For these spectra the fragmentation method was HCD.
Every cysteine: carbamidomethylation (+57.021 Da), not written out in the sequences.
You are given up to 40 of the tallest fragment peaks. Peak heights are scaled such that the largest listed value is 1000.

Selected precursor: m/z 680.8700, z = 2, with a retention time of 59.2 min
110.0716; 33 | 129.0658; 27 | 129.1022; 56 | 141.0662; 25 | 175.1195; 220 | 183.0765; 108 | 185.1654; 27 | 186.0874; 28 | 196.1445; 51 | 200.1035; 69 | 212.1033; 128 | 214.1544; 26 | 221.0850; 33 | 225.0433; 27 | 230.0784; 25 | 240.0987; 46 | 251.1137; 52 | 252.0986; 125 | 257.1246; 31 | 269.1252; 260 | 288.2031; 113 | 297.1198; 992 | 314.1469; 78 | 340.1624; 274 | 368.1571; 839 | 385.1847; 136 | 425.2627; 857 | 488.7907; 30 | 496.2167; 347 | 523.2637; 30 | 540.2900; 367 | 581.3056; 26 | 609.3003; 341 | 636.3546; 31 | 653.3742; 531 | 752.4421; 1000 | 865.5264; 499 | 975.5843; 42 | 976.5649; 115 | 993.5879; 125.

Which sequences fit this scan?
(-17.03)-QAGGAQIVIDHLR (0.99)

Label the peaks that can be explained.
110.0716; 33 immonium H | 129.0658; 27 internal-AG | 129.1022; 56 ? | 141.0662; 25 ? | 175.1195; 220 y(1) | 183.0765; 108 b(2) | 185.1654; 27 ? | 186.0874; 28 internal-AGG | 196.1445; 51 ? | 200.1035; 69 internal-AQ | 212.1033; 128 a(3) | 214.1544; 26 ? | 221.0850; 33 ? | 225.0433; 27 ? | 230.0784; 25 ? | 240.0987; 46 b(3) | 251.1137; 52 ? | 252.0986; 125 ? | 257.1246; 31 internal-GAQ | 269.1252; 260 a(4) | 288.2031; 113 y(2) | 297.1198; 992 b(4) | 314.1469; 78 internal-GGAQ | 340.1624; 274 a(5) | 368.1571; 839 b(5) | 385.1847; 136 ? | 425.2627; 857 y(3) | 488.7907; 30 ? | 496.2167; 347 b(6) | 523.2637; 30 y(4)-NH3 | 540.2900; 367 y(4) | 581.3056; 26 a(7) | 609.3003; 341 b(7) | 636.3546; 31 ? | 653.3742; 531 y(5) | 752.4421; 1000 y(6) | 865.5264; 499 y(7) | 975.5843; 42 y(8)-H2O | 976.5649; 115 y(8)-NH3 | 993.5879; 125 y(8).

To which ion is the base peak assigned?
For m/z 752.4421, the assignment is y(6): the last 6 residues (VIDHLR), charge 1+.

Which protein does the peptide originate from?
Rap1 GTPase-GDP dissociation stimulator 1 (RAP1GDS1, P52306), residues 129 to 141.